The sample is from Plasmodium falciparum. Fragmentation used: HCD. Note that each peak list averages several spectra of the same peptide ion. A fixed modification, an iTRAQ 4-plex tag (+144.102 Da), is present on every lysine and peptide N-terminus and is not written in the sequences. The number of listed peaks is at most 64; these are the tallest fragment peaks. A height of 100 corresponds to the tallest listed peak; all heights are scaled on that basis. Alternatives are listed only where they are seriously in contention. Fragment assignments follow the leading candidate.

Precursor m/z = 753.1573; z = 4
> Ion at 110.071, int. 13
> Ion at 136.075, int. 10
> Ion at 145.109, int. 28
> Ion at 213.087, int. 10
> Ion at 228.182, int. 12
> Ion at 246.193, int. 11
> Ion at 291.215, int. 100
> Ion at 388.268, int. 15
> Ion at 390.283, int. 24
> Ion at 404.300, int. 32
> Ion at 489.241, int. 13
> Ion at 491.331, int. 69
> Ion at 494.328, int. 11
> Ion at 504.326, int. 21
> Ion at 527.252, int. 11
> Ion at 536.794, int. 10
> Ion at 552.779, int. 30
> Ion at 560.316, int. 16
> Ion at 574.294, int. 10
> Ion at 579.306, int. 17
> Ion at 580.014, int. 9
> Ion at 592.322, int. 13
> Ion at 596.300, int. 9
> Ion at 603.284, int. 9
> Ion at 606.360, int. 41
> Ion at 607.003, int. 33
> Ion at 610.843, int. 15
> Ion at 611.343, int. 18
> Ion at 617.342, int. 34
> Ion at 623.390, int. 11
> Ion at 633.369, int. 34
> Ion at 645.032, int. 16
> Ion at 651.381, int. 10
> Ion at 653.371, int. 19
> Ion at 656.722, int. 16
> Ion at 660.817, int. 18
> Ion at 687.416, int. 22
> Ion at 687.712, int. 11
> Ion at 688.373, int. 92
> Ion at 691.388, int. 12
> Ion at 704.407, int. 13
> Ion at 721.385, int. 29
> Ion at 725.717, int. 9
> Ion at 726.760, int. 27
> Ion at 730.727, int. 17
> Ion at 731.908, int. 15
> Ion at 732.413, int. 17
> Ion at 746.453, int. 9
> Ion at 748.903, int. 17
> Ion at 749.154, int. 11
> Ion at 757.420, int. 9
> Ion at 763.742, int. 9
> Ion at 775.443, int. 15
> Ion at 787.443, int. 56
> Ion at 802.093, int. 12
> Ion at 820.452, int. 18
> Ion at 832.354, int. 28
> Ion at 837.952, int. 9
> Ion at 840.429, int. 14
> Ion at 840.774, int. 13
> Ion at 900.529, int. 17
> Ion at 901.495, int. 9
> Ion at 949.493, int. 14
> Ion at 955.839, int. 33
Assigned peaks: 291.215: y1, 404.300: y2, 491.331: y3, 606.360: y4, 721.385: y5, 820.452: y6, 949.493: y7, 732.413: y10²⁺, 726.760: y15³⁺, 489.241: b3, 603.284: b4, 832.354: b6, 552.779: b7²⁺, 596.300: b8²⁺, 660.817: b9²⁺, 607.003: b12³⁺, 687.712: b14³⁺, 730.727: b15³⁺, 763.742: b16³⁺, 802.093: b17³⁺, 840.429: b18³⁺, 901.495: b12-NH3²⁺, 748.903: prec-NH3⁴⁺, 145.109: intact tag, 749.154: prec-NH3⁴⁺ iso1, 840.774: b18³⁺ iso1
Ranking:
- TNENNDKSELIKLEEVDDSLK 99%
Elemental formula: C117[13C]12H217N31[15N]4O46; Intensity explained: 47%